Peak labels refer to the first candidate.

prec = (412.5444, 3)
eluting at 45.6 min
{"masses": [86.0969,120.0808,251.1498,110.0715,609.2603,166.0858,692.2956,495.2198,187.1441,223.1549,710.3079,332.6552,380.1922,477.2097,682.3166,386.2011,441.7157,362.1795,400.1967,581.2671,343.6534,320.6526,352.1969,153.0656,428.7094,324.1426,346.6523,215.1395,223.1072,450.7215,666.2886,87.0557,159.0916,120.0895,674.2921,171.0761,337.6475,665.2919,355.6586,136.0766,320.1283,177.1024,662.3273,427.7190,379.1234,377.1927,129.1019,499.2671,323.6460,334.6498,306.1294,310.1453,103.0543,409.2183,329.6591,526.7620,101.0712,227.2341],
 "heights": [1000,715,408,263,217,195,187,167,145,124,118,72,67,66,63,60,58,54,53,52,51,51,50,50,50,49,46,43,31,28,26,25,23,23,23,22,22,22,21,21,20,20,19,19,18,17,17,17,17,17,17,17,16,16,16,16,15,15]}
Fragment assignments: 86.0969 = immonium L/I | 110.0715 = immonium H | 120.0808 = immonium F | 136.0766 = immonium Y | 166.0858 = y1 | 187.1441 = a2 | 215.1395 = b2 | 223.1072 = y2 | 223.1549 = IH-CO internal | 251.1498 = IH internal | 352.1969 = b3 | 400.1967 = b6 2+ | 409.2183 = HTLG internal | 441.7157 = b7-H2O 2+ | 450.7215 = b7 2+ | 499.2671 = b4 | 662.3273 = b5
Potential peptides:
1. TIHFYHTLGF, probability 90%
Elemental formula: C61H82N14O14
Calculated monoisotopic mass: 1234.6135 Da
Species: Saccharomyces cerevisiae
Termini: one end was not made by the enzyme

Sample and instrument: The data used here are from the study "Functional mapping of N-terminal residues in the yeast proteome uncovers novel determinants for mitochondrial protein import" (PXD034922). Sample organism: Saccharomyces cerevisiae. The sample: strain: BY4741; material: cells; genotype: ARD1-protein A tagged; treatment: bait Ard1p (NatA); extract: IgG affinity purification of translating ribosomes (sel-TRAP). Protein digestion was performed with trypsin. The spectra come from Q Exactive, and fragmentation was by HCD.